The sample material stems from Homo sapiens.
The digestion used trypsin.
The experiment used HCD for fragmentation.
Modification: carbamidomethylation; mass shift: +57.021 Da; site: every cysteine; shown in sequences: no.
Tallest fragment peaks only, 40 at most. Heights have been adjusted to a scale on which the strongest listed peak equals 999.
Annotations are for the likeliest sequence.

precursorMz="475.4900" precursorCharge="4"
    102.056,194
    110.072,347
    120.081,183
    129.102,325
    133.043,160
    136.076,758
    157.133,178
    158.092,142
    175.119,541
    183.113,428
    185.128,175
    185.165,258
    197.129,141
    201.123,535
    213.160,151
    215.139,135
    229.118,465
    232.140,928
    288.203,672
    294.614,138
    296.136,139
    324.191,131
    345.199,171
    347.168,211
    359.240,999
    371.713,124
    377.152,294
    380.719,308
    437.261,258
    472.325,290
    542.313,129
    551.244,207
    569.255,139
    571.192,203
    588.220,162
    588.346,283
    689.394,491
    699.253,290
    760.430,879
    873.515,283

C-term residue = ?
R (arginine).

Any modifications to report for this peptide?
Yes. What should be reported: deamidation on N5.

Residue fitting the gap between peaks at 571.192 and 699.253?
It works out to 128.061, which fits glutamine (Q) (residue mass 128.059).

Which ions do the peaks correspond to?
y1: 175.119
y2: 232.140
y3: 347.168
y5: 588.346
y6: 689.394
y6++: 345.199
y7: 760.430
y7++: 380.719
y8: 873.515
y8++: 437.261
b3: 296.136
b5: 571.192
b6: 699.253
y1-NH3: 158.092
y7-H2O++: 371.713
y10-H2O++: 542.313
internal IA-CO: 157.133
internal IA: 185.128
internal VI-CO: 185.165
internal TL-H2O: 197.129
internal VE-CO: 201.123
internal VI: 213.160
internal TL: 215.139
internal VE: 229.118
imm E: 102.056
imm H: 110.072
imm C(cam): 133.043

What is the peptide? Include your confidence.
GTHCN[+0.9840]QVEVIATLKDGR - probable, 95%; else GTHCNQ[+0.9840]VEVIATLKDGR - outside chance, 5%
These differ only in where the modification sits.

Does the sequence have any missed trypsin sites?
Yes; the enzyme missed 1, after K14.

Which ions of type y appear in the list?
y1, y2, y3, y5, y6, y7 and y8.

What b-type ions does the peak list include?
b3, b5 and b6.

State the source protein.
Platelet basic protein (PPBP, P02775), residues 86 to 102.